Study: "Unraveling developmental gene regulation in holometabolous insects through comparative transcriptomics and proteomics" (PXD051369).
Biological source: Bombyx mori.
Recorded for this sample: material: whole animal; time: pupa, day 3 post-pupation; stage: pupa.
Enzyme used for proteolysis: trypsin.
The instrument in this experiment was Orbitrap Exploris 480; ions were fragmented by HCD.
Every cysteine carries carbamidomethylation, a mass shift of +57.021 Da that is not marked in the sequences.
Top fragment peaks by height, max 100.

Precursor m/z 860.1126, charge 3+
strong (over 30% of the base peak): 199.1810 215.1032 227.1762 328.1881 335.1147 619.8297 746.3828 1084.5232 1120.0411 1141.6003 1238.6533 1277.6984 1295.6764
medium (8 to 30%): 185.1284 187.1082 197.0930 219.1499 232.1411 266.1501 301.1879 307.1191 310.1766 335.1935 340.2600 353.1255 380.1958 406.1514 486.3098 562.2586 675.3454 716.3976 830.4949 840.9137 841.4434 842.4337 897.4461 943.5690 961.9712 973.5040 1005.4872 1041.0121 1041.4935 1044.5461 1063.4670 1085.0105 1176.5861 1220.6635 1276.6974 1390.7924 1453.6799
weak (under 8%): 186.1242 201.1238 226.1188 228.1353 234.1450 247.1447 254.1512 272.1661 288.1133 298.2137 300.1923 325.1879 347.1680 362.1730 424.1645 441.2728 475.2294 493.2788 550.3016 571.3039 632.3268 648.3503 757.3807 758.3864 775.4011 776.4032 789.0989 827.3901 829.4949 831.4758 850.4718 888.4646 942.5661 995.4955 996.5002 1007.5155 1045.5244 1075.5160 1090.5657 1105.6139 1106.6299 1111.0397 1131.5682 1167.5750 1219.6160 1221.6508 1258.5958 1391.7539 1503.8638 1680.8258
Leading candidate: LIIASASELNLSFRPCVEQDTSK, firm, 99%
Modifications: only the fixed ones; Molecular formula: C111H184N30O38S; Mass error: +2.0 ppm; Share of listed intensity explained: 26%; Bonds covered: 12 of 22; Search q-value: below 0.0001; Taxon: Bombyx mori; Neutral mass: 2577.316 Da; Stretches of unproven order: N10-L11, S12-R14, P15-D20, S22-K23
Identified fragments: a2 = 199.1810 | b2 = 227.1762 | y2 = 234.1450 | internal-IIA = 298.2137 | y3 = 335.1935 | b3 = 340.2600 | y14++ = 840.9137 | y15++ = 897.4461 | y16++ = 961.9712 | y17++ = 1005.4872 | y18++ = 1041.0121 | y9 = 1063.4670 | y19-H2O++ = 1075.5160 | y19++ = 1084.5232 | y20-H2O++ = 1111.0397 | y20++ = 1120.0411 | y21-H2O++ = 1167.5750 | y21++ = 1176.5861 | y12 = 1453.6799 | y14 = 1680.8258